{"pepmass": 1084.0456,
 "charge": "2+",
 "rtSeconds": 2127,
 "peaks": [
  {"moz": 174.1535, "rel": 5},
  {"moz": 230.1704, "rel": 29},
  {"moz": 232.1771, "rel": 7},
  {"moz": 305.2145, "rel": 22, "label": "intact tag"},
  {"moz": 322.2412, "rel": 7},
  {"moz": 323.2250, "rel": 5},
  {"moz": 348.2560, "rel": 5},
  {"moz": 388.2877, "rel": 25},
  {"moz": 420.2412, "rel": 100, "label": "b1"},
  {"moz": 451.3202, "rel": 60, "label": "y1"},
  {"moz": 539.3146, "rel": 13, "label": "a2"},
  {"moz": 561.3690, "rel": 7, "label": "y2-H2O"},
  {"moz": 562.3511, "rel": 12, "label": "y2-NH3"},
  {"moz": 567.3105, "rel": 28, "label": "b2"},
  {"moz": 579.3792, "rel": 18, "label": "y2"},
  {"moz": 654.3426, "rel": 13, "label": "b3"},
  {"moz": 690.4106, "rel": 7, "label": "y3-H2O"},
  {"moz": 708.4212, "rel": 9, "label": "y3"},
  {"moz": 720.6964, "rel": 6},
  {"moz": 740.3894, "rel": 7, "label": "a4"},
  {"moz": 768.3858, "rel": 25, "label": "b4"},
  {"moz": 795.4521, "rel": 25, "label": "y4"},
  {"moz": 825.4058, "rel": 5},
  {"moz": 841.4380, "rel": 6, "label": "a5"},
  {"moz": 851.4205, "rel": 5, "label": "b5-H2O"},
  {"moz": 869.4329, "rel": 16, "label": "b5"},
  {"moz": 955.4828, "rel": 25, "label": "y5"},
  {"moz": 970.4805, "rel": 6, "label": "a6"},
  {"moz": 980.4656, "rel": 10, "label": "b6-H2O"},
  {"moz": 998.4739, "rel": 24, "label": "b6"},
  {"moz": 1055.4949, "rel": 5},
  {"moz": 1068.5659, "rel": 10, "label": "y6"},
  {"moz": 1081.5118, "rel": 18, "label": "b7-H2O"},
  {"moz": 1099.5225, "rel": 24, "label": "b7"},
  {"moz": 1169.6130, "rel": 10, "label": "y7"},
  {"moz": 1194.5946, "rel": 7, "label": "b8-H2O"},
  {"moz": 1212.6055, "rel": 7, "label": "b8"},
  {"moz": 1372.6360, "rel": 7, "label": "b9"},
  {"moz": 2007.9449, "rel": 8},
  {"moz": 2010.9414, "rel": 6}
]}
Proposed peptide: (+304.21)-DFSNTETLC(+57.02)SEQK(+304.21) - 99%
Modified residues: a TMTpro tag on the N-terminus, carbamidomethylation on C9 and a TMTpro tag on K13 | Monoisotopic mass: 2166.0760 Da | Intensity explained: 82% | Cleavages seen: 12 of 12 | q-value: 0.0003 | Protein's organism: Rattus norvegicus | Precursor neutral mass: 2166.077 Da | Order taken from the database: none

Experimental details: Taxonomy: Rattus norvegicus. The sample: material: whole brain. Peptides were produced with trypsin as the protease. Instrument = Orbitrap Fusion; fragmentation = HCD.